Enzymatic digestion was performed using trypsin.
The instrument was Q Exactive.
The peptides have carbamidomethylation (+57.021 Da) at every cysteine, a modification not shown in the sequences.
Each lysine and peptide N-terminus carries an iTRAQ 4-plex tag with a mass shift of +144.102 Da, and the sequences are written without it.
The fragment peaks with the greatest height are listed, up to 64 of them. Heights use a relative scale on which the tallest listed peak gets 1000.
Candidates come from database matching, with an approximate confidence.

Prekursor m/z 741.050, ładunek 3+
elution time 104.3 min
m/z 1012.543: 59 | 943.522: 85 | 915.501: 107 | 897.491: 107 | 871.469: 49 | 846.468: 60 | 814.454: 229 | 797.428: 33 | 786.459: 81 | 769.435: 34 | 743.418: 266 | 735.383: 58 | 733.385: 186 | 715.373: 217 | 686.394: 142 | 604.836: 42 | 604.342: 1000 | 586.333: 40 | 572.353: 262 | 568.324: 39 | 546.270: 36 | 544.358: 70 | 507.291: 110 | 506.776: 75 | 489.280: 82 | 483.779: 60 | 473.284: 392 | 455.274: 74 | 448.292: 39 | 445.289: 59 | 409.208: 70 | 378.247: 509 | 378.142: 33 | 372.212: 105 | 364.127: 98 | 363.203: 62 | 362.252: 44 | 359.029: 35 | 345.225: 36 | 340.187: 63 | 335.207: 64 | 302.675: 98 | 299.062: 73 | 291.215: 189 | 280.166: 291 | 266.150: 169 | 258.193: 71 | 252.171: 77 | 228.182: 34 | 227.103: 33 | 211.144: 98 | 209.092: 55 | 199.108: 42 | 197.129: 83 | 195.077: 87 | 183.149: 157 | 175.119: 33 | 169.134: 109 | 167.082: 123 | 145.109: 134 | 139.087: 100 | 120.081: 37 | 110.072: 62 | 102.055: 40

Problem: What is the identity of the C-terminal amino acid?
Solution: Lysine, written K.

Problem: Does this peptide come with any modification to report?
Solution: Yes, report phosphorylation on S11.

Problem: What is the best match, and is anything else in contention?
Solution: LSQVNGATPVS(ph)PIEPESK
Posterior probability: 98%

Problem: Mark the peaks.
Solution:
604.34: y4
378.25: y2
473.28: b3
743.42: b6
572.35: b4
814.45: b7
715.37: y5-18
291.22: y1
733.39: y5
183.15: PI-28 internal
686.39: b5
145.11: whole tag
507.29: y3
169.13: PV-28 internal
915.50: b8
897.49: b8-18
211.14: PI internal
364.13: PVS(ph) internal
302.68: y4(2+)
943.52: y7
197.13: PV internal
489.28: y3-18
786.46: a7
506.78: y8-98(2+)
455.27: b3-18
258.19: b1
544.36: a4
340.19: PIE internal
846.47: y6
445.29: a3
209.09: EP-18 internal
604.84: y10-98(2+)
199.11: TP internal
102.06: E immonium
586.33: y4-18
345.23: b2
378.14: S(ph)PI internal
227.10: EP internal
797.43: b7-17